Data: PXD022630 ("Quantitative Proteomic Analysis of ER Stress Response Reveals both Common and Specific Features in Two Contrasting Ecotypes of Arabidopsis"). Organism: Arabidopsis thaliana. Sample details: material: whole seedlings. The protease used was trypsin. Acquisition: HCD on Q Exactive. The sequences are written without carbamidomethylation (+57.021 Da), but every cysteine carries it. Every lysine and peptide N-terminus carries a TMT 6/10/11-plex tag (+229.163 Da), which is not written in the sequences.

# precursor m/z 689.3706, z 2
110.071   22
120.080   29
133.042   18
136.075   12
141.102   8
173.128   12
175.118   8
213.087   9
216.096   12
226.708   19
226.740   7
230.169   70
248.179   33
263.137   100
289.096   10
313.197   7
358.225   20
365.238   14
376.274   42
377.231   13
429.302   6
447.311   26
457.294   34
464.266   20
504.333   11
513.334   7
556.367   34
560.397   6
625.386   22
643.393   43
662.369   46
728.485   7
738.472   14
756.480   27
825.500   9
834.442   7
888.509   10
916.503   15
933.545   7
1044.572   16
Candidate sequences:
- QVVSLCQAPF [99%]
Mods: only the fixed ones
Chemical formula: C59[13C]4H101N14[15N]O17S
Monoisotopic mass: 1376.7325 Da
Mass error: -4.3 ppm
Cleavage: one end was not made by the enzyme
Annotation: imm. F at 120.080, imm. C(cam) at 133.042, intact tag at 230.169, y2 at 263.137, internal CQ at 289.096, b1 at 358.225, a2 at 429.302, b2 at 457.294, b3 at 556.367, b4-18 at 625.386, b4 at 643.393, a5 at 728.485, b5-18 at 738.472, b5 at 756.480, a6 at 888.509, b6 at 916.503, b7 at 1044.572